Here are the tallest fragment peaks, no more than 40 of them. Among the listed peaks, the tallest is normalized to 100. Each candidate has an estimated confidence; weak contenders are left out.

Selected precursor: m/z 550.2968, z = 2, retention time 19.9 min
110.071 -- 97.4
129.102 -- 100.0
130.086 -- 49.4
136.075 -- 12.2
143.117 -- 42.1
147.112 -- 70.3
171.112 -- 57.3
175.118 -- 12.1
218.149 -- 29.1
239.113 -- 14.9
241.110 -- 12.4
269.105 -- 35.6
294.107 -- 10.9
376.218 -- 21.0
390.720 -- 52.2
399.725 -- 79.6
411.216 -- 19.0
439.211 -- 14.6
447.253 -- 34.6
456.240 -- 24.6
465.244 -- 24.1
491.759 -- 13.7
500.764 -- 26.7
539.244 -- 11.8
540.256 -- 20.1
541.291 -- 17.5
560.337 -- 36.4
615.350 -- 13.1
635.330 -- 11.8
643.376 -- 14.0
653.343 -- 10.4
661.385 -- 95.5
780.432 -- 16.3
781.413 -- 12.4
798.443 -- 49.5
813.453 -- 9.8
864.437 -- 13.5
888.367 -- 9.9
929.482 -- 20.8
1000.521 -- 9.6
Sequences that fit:
1. VAMHTIAGTAK, probability 0.99
Modified residues: none; Precursor error: -5.9 ppm; Share of listed intensity explained: 92%; Bond coverage: 9 of 10; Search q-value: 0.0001
Annotated peaks:
- y1-H2O+, 129.102
- H immonium, 110.071
- y7+, 661.385
- y8++, 399.725
- y1+, 147.112
- b2+, 171.112
- y8-H2O++, 390.720
- y8+, 798.443
- y1-NH3+, 130.086
- a2+, 143.117
- y6+, 560.337
- MH internal, 269.105
- y5+, 447.253
- y2+, 218.149
- y10++, 500.764
- y9-H2O++, 456.240
- y9++, 465.244
- y4+, 376.218
- y9+, 929.482
- b5+, 540.256
- a4+, 411.216
- prec-H2O++, 541.291
- y8-H2O+, 780.432
- HT internal, 239.113
- b4+, 439.211
- y7-H2O+, 643.376
- y10-H2O++, 491.759
- b9-H2O+, 864.437
- MH-CO internal, 241.110
- b6-H2O+, 635.330
- b6+, 653.343
- y10+, 1000.521

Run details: Enzyme used for proteolysis: trypsin. Instrument = Orbitrap Exploris 480; fragmentation = HCD.